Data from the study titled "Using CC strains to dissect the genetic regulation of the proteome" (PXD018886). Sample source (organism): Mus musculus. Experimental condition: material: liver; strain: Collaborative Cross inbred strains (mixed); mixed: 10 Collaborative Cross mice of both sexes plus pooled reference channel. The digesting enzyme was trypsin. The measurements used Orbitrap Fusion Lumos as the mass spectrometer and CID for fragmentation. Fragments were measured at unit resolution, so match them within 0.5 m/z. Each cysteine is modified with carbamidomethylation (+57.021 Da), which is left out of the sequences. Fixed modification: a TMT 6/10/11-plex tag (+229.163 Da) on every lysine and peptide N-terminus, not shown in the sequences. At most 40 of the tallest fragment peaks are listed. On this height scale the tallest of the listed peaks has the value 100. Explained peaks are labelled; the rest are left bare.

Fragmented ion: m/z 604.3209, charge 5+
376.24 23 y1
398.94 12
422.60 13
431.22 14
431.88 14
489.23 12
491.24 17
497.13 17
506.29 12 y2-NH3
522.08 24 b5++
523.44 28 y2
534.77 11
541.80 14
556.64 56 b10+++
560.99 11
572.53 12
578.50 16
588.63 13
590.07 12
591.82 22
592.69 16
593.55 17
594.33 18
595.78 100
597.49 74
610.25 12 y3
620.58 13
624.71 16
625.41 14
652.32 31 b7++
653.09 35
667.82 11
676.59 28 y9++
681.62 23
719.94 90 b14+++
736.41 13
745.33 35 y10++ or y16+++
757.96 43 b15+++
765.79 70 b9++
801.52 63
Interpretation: KTPQEFNPEHFLDDNHSFK - 99%
Mods: only the fixed ones; Elemental formula: C129[13C]12H208N31[15N]3O39; Intensity explained: 42%; Cleavages seen: 9 of 18; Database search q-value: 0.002; Protein match: Cytochrome P450 2F2 (Cyp2f2, P33267); Protein positions: 403-421; Protein's organism: Mus musculus; Cleavage: one end was not made by the enzyme; Residues whose order the peaks leave open: K1-E5, F6-N7, P8-E9, F11-D14